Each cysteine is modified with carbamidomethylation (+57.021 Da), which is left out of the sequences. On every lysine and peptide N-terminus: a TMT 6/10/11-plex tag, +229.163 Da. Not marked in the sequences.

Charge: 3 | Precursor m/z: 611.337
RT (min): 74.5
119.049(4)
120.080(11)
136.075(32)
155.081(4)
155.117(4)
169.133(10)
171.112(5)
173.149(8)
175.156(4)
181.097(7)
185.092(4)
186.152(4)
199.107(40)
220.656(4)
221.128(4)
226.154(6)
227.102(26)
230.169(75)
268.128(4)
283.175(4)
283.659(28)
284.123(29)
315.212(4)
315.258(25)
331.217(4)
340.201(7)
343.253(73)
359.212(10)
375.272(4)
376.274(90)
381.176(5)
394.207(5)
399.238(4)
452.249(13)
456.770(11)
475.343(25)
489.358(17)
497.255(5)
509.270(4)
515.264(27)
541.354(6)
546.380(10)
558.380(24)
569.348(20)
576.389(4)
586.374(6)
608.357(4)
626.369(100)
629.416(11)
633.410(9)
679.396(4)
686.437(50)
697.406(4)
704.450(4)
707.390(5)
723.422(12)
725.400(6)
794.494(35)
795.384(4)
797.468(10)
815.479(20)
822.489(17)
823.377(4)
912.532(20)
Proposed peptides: {"LPEGPVPEGAS(ph)LK": 0.99}
Molecular formula: C74[13C]8H137N16[15N]2O26P
Calculated monoisotopic mass: 1830.9898 Da
Intensity explained: 70%
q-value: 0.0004
Species: Homo sapiens
Order taken from the database: P2-E3, P7-S11
Assigned peaks: 376.274 -> y1, 489.358 -> y2, 497.255 -> y12^3+, 343.253 -> b1, 569.348 -> b3, 626.369 -> b4, 723.422 -> b5, 822.489 -> b6, 558.380 -> y3-H3PO4, 629.416 -> y4-H3PO4, 315.212 -> y4-H3PO4^2+, 686.437 -> y5-H3PO4, 815.479 -> y6-H3PO4, 912.532 -> y7-H3PO4, 456.770 -> y7-H3PO4^2+, 608.357 -> b4-H2O, 315.258 -> a1, 541.354 -> a3, 794.494 -> a6, 155.081 -> int(GP), 199.107 -> int(PE-CO), 227.102 -> int(PE), 284.123 -> int(PEG), 381.176 -> int(PEGP), 230.169 -> intact tag

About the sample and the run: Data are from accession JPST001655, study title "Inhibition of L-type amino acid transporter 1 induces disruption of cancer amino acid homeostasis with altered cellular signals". Organism(s): Homo sapiens. The sample: material: biliary tract cancer cells; strain: KKU-100; time: 15 min; extract: Fe(III)-IMAC phosphopeptide enrichment. Digestion of the proteins employed trypsin. Run on Q Exactive.